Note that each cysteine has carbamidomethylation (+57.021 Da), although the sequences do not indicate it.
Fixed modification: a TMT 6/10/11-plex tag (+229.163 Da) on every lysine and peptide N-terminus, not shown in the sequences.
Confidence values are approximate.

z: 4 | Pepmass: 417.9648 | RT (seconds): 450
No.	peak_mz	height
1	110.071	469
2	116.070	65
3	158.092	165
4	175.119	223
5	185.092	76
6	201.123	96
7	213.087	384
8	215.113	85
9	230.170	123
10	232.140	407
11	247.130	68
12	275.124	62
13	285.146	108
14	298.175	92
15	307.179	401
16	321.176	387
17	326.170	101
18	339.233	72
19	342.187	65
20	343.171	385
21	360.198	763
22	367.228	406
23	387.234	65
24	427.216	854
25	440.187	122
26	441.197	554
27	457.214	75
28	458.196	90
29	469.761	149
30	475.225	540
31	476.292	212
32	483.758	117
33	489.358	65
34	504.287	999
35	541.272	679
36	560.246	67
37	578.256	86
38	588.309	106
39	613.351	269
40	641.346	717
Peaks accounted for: 504.287 -> b2; 427.216 -> b5^2; 360.198 -> y3; 641.346 -> b3; 541.272 -> b7^2; 441.197 -> int. PDID; 475.225 -> y4; 110.071 -> imm(H); 232.140 -> y2; 367.228 -> b1; 321.176 -> b3^2; 343.171 -> y3-NH3; 213.087 -> int. PD; 613.351 -> a3; 175.119 -> y1; 476.292 -> a2; 158.092 -> y1-NH3; 230.170 -> tag ion; 483.758 -> b6^2; 285.146 -> b5^3; 588.309 -> y5; 326.170 -> int. PDI; 458.196 -> y4-NH3; 215.113 -> y2-NH3; 185.092 -> int. PD-CO; 457.214 -> y4-H2O; 339.233 -> a1; 247.130 -> int. HH-CO; 342.187 -> y3-H2O; 275.124 -> int. HH
Plausible peptides:
#1 HHHPDIDLDQGR, secure
Mass error: -1.8 ppm
Backbone bonds with an ion: 10 of 11
Protein: Proteasome subunit beta (CTHT_0065060, G0SG52)
Organism: Chaetomium thermophilum
Neutral mass: 1667.830 Da
Order not shown by the fragments: P4-D5

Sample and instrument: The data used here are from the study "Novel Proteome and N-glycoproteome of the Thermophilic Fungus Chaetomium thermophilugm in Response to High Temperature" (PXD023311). Organism: Thermochaetoides thermophila. Sample conditions: strain: CGMCC 3.17990; material: mycelium; medium: CCM medium; time: 3 days growth; temperature: 30, 50 and 55 °C mixed in one TMT set; fraction: 3. Cleaved with trypsin. Setup: Q Exactive Plus, HCD.